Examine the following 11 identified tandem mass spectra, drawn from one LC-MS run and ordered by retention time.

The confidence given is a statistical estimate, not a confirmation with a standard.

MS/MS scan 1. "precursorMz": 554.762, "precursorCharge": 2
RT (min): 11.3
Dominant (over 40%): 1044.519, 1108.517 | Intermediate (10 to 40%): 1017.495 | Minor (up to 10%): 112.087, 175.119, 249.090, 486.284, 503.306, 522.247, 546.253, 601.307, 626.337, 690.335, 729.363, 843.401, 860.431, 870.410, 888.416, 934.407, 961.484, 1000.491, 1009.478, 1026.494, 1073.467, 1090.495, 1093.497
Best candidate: M(ox)TNGADTARR
ID confidence: 0.90
Chemical formula: C41H73N17O17S
Intensity explained: 40%
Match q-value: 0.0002
Residues the ladder does not order: N3-D6, T7-R9
Matched peaks:
175.119	y1
503.306	y4
860.431	y8
961.484	y9
249.090	b2
934.407	b9
486.284	y4-NH3
601.307	y5-NH3
729.363	y7-NH3
843.401	y8-NH3
870.410	b9-CH4SO
546.253	prec-NH3^2
1108.517	prec
112.087	imm(R-NH3)

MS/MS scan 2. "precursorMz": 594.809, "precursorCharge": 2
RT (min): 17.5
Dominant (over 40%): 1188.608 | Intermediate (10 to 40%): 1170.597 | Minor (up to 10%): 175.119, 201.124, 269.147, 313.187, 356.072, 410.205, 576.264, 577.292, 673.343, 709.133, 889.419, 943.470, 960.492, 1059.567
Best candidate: EVGGGVGGSSRAR
ID confidence: 0.90
Chemical formula: C46H81N19O18
Intensity explained: 83%
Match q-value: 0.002
Residues the ladder does not order: G3-R11
Matched peaks:
175.119	y1
960.492	y11
1059.567	y12
943.470	b11
673.343	y7-NH3
201.124	a2
1188.608	prec

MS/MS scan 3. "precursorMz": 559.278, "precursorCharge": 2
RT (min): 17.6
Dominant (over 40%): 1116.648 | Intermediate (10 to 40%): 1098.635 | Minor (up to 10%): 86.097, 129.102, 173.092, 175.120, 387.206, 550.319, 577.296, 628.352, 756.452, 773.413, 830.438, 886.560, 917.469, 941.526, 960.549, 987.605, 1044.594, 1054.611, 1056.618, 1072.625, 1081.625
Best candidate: EASGPVSQSQK
ID confidence: 0.90
Chemical formula: C45H76N14O19
Intensity explained: 7%
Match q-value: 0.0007
Residues the ladder does not order: E1-A2, P5-V6, S7-K11
Matched peaks:
577.296	y5
773.413	y7
830.438	y8
917.469	y9
129.102	y1-H2O
173.092	a2

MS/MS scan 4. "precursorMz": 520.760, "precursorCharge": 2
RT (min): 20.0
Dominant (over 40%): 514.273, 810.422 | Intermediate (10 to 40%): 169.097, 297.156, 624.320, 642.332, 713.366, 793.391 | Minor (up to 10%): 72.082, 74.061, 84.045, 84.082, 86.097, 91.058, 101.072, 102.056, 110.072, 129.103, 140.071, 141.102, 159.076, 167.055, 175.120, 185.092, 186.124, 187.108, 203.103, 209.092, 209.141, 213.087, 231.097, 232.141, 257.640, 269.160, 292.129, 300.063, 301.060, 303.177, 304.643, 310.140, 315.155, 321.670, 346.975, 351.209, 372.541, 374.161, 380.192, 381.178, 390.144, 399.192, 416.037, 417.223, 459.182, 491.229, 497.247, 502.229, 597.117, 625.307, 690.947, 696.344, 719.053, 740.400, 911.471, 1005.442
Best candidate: ETPAQPNAGR
ID confidence: 0.99
Chemical formula: C42H69N15O16
Intensity explained: 77%
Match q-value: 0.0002
Residues the ladder does not order: none
Matched peaks:
175.120	y1
232.141	y2
303.177	y3
417.223	y4
514.273	y5
257.640	y5^2
642.332	y6
321.670	y6^2
713.366	y7
810.422	y8
911.471	y9
231.097	b2
399.192	b4
497.247	y5-NH3
625.307	y6-NH3
696.344	y7-NH3
793.391	y8-NH3
213.087	b2-H2O
310.140	b3-H2O
381.178	b4-H2O
102.056	a1
203.103	a2
141.102	int(PA-CO)
169.097	int(PA)
297.156	int(PAQ)
74.061	imm(T)
84.045	imm(E-H2O)
101.072	imm(Q)

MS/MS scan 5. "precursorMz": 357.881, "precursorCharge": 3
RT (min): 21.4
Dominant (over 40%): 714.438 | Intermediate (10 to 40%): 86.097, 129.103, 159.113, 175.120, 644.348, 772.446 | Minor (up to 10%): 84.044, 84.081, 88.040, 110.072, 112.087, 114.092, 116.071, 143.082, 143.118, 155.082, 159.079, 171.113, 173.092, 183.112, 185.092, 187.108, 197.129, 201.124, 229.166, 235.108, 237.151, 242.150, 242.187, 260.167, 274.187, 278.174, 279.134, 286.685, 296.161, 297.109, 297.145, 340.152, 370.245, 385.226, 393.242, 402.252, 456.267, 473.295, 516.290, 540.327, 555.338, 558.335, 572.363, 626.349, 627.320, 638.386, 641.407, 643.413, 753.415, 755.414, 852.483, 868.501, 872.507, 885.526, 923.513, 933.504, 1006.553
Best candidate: SVIKQNQVR
ID confidence: 0.99
Chemical formula: C45H82N16O14
Intensity explained: 38%
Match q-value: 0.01
Residues the ladder does not order: S1-V2
Matched peaks:
175.120	y1
274.187	y2
402.252	y3
516.290	y4
644.348	y5
772.446	y6
885.526	y7
187.108	b2
627.320	y5-NH3
755.414	y6-NH3
868.501	y7-NH3
159.113	a2
370.245	int(IKQ)
84.044	imm(Q-NH3)
84.081	imm(K-NH3)
86.097	imm(L/I)
112.087	imm(R-NH3)

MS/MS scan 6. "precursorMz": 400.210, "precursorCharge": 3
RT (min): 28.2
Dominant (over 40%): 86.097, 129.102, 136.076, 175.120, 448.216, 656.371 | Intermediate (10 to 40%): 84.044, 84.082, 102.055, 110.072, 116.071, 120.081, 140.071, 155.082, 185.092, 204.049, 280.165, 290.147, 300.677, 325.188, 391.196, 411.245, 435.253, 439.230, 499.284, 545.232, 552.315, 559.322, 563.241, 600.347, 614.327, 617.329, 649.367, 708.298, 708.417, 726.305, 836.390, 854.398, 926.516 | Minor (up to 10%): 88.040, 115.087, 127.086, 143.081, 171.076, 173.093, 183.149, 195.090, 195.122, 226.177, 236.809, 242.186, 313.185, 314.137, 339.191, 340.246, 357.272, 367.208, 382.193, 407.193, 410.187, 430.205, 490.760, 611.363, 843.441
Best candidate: FAHGHPLYTR
ID confidence: 0.99
Chemical formula: C56H79N17O13
Intensity explained: 25%
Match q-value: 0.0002
Residues the ladder does not order: F1-A2, G4-H5, Y8-T9
Matched peaks:
175.120	y1
439.230	y3
552.315	y4
649.367	y5
325.188	y5^2
843.441	y7
490.760	y8^2
86.097	imm(L/I)
110.072	imm(H)
120.081	imm(F)
136.076	imm(Y)

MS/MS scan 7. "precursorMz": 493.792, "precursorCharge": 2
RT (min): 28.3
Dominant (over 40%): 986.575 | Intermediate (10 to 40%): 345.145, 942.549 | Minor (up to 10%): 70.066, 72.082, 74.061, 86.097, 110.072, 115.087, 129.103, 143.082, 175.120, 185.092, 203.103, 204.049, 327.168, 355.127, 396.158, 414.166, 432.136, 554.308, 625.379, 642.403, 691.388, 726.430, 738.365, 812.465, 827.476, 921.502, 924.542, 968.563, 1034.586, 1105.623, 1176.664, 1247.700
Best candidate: AATTPRITR
ID confidence: 0.90
Chemical formula: C41H75N15O13
Intensity explained: 65%
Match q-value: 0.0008
Residues the ladder does not order: P5-T8
Matched peaks:
175.120	y1
642.403	y5
143.082	b2
812.465	b8
625.379	y5-NH3
726.430	y6-NH3
827.476	y7-NH3
327.168	b4-H2O
115.087	a2
986.575	prec
70.066	imm(P)
74.061	imm(T)
86.097	imm(L/I)

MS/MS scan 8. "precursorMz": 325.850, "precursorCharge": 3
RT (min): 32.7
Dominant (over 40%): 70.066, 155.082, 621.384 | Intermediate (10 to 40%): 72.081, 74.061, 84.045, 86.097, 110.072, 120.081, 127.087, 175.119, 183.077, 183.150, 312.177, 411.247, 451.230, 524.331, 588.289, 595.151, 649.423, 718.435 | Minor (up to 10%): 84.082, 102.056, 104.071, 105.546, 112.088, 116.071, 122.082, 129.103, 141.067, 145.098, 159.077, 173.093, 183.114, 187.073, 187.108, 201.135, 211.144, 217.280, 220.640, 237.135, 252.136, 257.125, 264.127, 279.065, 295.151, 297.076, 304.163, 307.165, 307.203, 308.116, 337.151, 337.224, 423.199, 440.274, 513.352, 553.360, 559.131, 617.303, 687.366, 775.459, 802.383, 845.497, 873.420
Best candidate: EAGPPIVHR
ID confidence: 0.99
Chemical formula: C43H70N14O12
Intensity explained: 66%
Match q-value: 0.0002
Residues the ladder does not order: E1-A2
Matched peaks:
175.119	y1
312.177	y2
411.247	y3
524.331	y4
621.384	y5
718.435	y6
775.459	y7
295.151	y2-NH3
183.077	b2-H2O
337.151	b4-H2O
102.056	a1
173.093	a2
127.087	int(GP-CO)
155.082	int(GP)
183.150	int(PI-CO)
211.144	int(PI)
237.135	int(VH)
252.136	int(GPP)
70.066	imm(P)
72.081	imm(V)
84.045	imm(E-H2O)
86.097	imm(L/I)
110.072	imm(H)
112.088	imm(R-NH3)

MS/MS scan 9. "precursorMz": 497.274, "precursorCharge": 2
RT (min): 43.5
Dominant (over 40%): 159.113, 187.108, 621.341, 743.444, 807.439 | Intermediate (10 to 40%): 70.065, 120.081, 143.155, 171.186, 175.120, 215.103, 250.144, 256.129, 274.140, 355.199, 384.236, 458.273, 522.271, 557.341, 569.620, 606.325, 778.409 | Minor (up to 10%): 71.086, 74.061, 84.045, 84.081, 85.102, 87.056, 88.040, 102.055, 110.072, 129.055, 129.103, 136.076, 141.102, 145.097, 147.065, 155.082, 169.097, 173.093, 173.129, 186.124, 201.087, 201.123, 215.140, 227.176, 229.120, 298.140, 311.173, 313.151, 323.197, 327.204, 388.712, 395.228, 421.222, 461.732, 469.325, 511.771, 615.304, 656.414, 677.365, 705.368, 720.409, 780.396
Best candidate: SVSVVTVM(ox)R
ID confidence: 0.99
Chemical formula: C41H76N12O14S
Intensity explained: 60%
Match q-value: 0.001
Residues the ladder does not order: S1-V2, V7-M8
Matched peaks:
175.120	y1
421.222	y3
522.271	y4
621.341	y5
311.173	y5^2
720.409	y6
807.439	y7
187.108	b2
274.140	b3
458.273	y4-CH4SO
557.341	y5-CH4SO
656.414	y6-CH4SO
743.444	y7-CH4SO
169.097	b2-H2O
256.129	b3-H2O
355.199	b4-H2O
159.113	a2
173.129	int(VT-CO)
201.123	int(VT)
74.061	imm(T)

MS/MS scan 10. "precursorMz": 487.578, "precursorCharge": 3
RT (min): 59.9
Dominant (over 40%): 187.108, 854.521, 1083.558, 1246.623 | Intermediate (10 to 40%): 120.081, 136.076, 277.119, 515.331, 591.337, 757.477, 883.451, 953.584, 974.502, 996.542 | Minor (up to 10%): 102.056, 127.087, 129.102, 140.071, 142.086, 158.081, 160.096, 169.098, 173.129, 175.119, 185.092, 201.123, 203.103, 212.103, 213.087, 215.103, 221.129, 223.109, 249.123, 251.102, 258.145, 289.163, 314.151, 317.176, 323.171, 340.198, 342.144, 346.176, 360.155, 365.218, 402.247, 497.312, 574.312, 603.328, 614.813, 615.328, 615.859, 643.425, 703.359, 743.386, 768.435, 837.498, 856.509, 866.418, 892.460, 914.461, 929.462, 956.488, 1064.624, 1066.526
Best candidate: DVYSLYEPRYR
ID confidence: 0.99
Chemical formula: C67H97N17O20
Intensity explained: 50%
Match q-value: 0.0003
Residues the ladder does not order: D1-V2, S4-L5, Y6-E7, P8-Y10
Matched peaks:
175.119	y1
591.337	y4
883.451	y6
1083.558	y8
1246.623	y9
215.103	b2
574.312	y4-NH3
703.359	y5-NH3
866.418	y6-NH3
1066.526	y8-NH3
614.813	y9-H2O^2
360.155	b3-H2O
187.108	a2
173.129	int(SL-CO)
201.123	int(SL)
223.109	int(YS-CO)
251.102	int(YS)
102.056	imm(E)
136.076	imm(Y)

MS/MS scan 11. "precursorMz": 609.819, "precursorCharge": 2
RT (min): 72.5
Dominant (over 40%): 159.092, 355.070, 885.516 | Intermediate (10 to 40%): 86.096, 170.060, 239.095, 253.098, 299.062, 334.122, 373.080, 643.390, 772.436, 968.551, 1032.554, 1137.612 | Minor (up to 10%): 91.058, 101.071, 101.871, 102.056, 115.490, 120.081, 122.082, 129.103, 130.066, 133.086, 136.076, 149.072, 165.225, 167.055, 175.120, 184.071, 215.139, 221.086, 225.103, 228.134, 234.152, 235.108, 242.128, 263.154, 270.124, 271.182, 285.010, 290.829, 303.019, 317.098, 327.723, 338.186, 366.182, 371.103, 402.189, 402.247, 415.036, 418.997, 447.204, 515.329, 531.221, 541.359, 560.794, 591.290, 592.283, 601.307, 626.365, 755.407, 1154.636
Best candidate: WM(ox)LEQLRQV
ID confidence: 0.99
Chemical formula: C54H87N15O15S
Intensity explained: 44%
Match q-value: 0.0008
Residues the ladder does not order: R7-V9
Matched peaks:
402.247	y3
515.329	y4
643.390	y5
772.436	y6
885.516	y7
1032.554	y8
334.122	b2
447.204	b3
228.134	y2-H2O
626.365	y5-NH3
755.407	y6-NH3
968.551	y8-CH4SO
270.124	b2-CH4SO
601.307	prec-NH3^2
86.096	imm(L/I)
101.071	imm(Q)
102.056	imm(E)
159.092	imm(W)

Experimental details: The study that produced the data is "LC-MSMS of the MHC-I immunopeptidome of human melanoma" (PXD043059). Sample source (organism): Homo sapiens. Conditions of this sample: extract: MHC class I immunoprecipitated peptides. Measurement was carried out with no protease digestion. Instrument: orbitrap.